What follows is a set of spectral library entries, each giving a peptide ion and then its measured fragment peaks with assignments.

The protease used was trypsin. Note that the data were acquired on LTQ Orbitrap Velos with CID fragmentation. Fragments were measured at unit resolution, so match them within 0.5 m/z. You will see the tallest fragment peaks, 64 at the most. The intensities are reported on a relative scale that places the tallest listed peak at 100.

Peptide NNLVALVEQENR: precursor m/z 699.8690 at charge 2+
<pre>
- 229.02|7 [b2]
- 342.15|26 [b3]
- 418.25|7 [y3]
- 441.22|27 [b4]
- 495.29|7 [b5-NH3]
- 512.30|14 [b5]
- 546.23|23 [y4]
- 566.49|8
- 570.29|8
- 575.49|7
- 585.65|7
- 586.54|7
- 591.32|8
- 594.29|9
- 608.34|15 [b6-NH3]
- 612.54|11
- 625.38|25 [b6]
- 634.67|6
- 641.78|12
- 642.57|10
- 655.47|6
- 658.33|9 [y5-NH3]
- 673.56|7
- 675.27|63 [y5]
- 676.33|8 [y5 isotope]
- 677.47|11
- 681.53|20
- 682.60|33
- 683.52|9
- 687.37|8
- 688.17|7
- 690.19|34
- 691.03|30
- 707.38|19 [b7-NH3]
- 724.51|25 [b7]
- 743.47|9
- 744.45|11
- 745.50|8
- 774.42|48 [y6]
- 775.41|9 [y6 isotope]
- 802.73|14
- 803.69|7
- 828.50|16
- 829.60|7
- 836.43|8 [b8-NH3]
- 853.47|14 [b8]
- 875.42|8
- 876.50|10
- 887.51|36 [y7]
- 888.48|7 [y7 isotope]
- 905.41|7
- 909.84|10
- 918.15|8
- 940.51|6 [y8-H2O]
- 941.49|9 [y8-NH3]
- 958.51|100 [y8]
- 959.50|18 [y8 isotope]
- 981.60|8 [b9]
- 1040.64|8 [y9-NH3]
- 1057.60|37 [y9]
- 1058.62|7 [y9 isotope]
- 1110.63|10 [b10]
- 1170.82|8
- 1224.68|7 [b11]
</pre>
Confidence: 0.99

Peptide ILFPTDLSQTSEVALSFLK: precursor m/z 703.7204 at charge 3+
<pre>
- 227.18|9 [b2]
- 374.17|19 [b3]
- 407.28|32 [y3]
- 494.37|45 [y4]
- 495.40|10 [y4 isotope]
- 558.99|14 [b10^2+]
- 584.33|8
- 593.54|16 [b11-H2O^2+]
- 603.18|7
- 607.44|41 [y5]
- 608.45|13 [y5 isotope]
- 616.48|8
- 622.41|16
- 632.40|6
- 646.66|6
- 655.58|14 [y12^2+]
- 657.79|18 [b12-H2O^2+]
- 658.53|10
- 678.45|53 [y6]
- 679.43|19 [y6 isotope]
- 685.32|6
- 686.50|13
- 687.51|10
- 692.07|30
- 716.60|25 [b13^2+]
- 743.25|9
- 752.12|96 [b14^2+]
- 777.54|40 [y7]
- 778.55|16 [y7 isotope]
- 786.46|7
- 799.67|9 [b15-H2O^2+]
- 800.52|29 [b7]
- 801.60|12 [b7 isotope]
- 808.34|29 [b15^2+]
- 808.98|34
- 809.60|8
- 816.16|7
- 843.16|20 [b16-H2O^2+]
- 850.70|7
- 852.19|64 [b16^2+]
- 853.15|14
- 859.79|31
- 860.61|6
- 868.69|66 [y16^2+]
- 869.64|13
- 887.56|6 [b8]
- 906.64|23 [y8]
- 907.68|11 [y8 isotope]
- 916.72|41 [b17-H2O^2+]
- 917.65|7
- 925.29|7
- 933.24|65
- 934.17|15
- 942.22|100 [y17^2+]
- 943.04|14
- 982.34|49 [b18^2+]
- 983.13|7
- 993.60|14 [y9]
- 994.64|9 [y9 isotope]
- 1015.76|7 [b9]
- 1094.81|8 [y10]
- 1116.69|10 [b10]
- 1129.70|7
- 1332.71|12 [b12]
</pre>
Confidence: 0.99

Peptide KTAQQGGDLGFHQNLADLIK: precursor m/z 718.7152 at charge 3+
<pre>
- 373.24|6 [y3]
- 526.26|8
- 527.03|7
- 604.46|6
- 612.12|5
- 620.93|10 [b12^2+]
- 628.95|9
- 655.65|8
- 668.30|5
- 672.28|5 [y6]
- 675.62|5
- 676.55|10
- 678.63|9
- 685.11|100 [y12^2+ or b13^2+]
- 686.08|19
- 687.42|6
- 698.11|9
- 700.48|13
- 701.47|12
- 702.51|5
- 707.01|16
- 709.45|19
- 710.48|5
- 741.76|5
- 768.39|6
- 782.30|7
- 786.45|42 [y7 or b8]
- 787.45|16
- 798.51|6 [b15^2+]
- 799.62|12 [y15^2+]
- 834.14|7 [b16^2+]
- 854.78|6
- 855.61|8
- 863.63|11 [y16^2+]
- 882.66|12
- 883.63|8
- 891.29|27 [b17^2+]
- 892.15|32
- 897.61|6
- 914.67|9 [y8]
- 915.70|5 [y8 isotope]
- 919.61|6
- 922.49|7
- 923.57|7
- 926.82|9
- 927.79|6
- 929.50|10
- 930.52|5
- 939.37|7
- 940.14|6
- 948.17|32 [b18^2+]
- 949.07|13
- 963.21|25 [y18^2+]
- 964.19|8
- 985.77|9
- 995.78|9 [b19-H2O^2+]
- 996.72|7
- 1004.85|38 [b19^2+]
- 1005.73|8
- 1013.82|37 [y19^2+]
- 1014.57|14
- 1015.21|5
- 1051.66|6 [y9]
- 1103.63|6 [b11]
</pre>
Confidence: 0.99

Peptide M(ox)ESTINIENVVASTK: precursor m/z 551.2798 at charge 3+
<pre>
- 166.11|14
- 230.08|9 [y2-H2O]
- 247.01|18
- 335.22|13 [y3]
- 389.37|9
- 394.29|14
- 403.30|26 [b7^2+]
- 406.26|20 [y4]
- 432.31|13
- 459.41|10
- 467.83|40 [b8^2+]
- 480.94|17 [y9^2+]
- 490.32|40
- 491.31|20
- 501.37|25
- 503.40|9
- 505.32|59 [y5]
- 506.34|24 [y5 isotope]
- 513.01|13
- 516.35|9
- 518.98|57
- 524.90|25 [b9^2+]
- 529.74|24
- 531.47|21
- 532.36|13
- 533.35|22
- 534.37|13
- 535.89|10
- 537.96|15 [y10^2+]
- 539.43|53
- 540.23|10
- 541.58|27
- 542.44|21
- 560.38|11
- 567.09|31
- 574.40|100 [b10^2+]
- 578.38|13 [b5]
- 581.05|33
- 604.40|18 [y6]
- 624.06|42 [b11^2+]
- 646.57|11
- 650.53|12 [b12-H2O^2+]
- 659.17|25
- 659.80|18
- 669.51|10
- 692.30|41 [b6]
- 693.37|10 [b6 isotope]
- 695.68|36
- 696.59|27
- 707.40|25
- 708.40|16
- 712.76|9
- 718.46|56 [y7]
- 719.57|21 [y7 isotope]
- 744.60|9
- 759.28|14
- 805.38|17 [b7]
- 830.46|14
- 847.46|23 [y8]
- 854.43|97
- 855.47|50
- 856.54|14
- 872.29|10
- 1048.39|12 [b9]
</pre>
Confidence: 0.99

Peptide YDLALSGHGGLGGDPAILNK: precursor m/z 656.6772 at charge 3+
<pre>
- 251.09|5 [a2]
- 279.09|10 [b2]
- 328.35|9 [y6^2+]
- 374.23|5
- 392.24|10 [b3]
- 417.16|5
- 463.26|9 [b4]
- 487.39|4 [y4]
- 513.83|11
- 514.94|4
- 528.73|8
- 529.44|5
- 531.52|4
- 533.66|4
- 542.69|6
- 543.43|7
- 548.18|5
- 558.41|5 [y5]
- 562.22|5
- 564.20|11 [y18^3+]
- 571.53|12 [b12^2+]
- 576.36|12 [b5]
- 599.69|5
- 624.74|5
- 635.76|7
- 636.53|5
- 638.56|10
- 639.41|7
- 644.79|11
- 645.55|4
- 647.52|15
- 648.48|5
- 697.11|63 [y15^2+]
- 697.96|7
- 738.50|8
- 744.66|4
- 753.70|90 [y16^2+]
- 754.51|15
- 770.52|4 [y7]
- 771.47|4
- 780.06|4
- 789.19|83 [y17^2+]
- 790.00|15
- 798.02|8 [b17^2+]
- 798.89|5
- 827.55|9 [y8]
- 828.57|6 [y8 isotope]
- 836.82|4
- 845.75|100 [y18^2+]
- 846.53|16
- 851.39|6
- 854.78|10 [b18^2+]
- 866.38|10
- 884.53|25 [y9]
- 885.55|17 [y9 isotope]
- 886.55|6
- 903.16|14 [y19^2+]
- 904.12|4
- 911.78|7
- 922.47|4
- 971.56|4 [b10]
- 1035.56|4
- 1084.63|6 [b11]
- 1313.64|4 [b14]
</pre>
Confidence: 0.99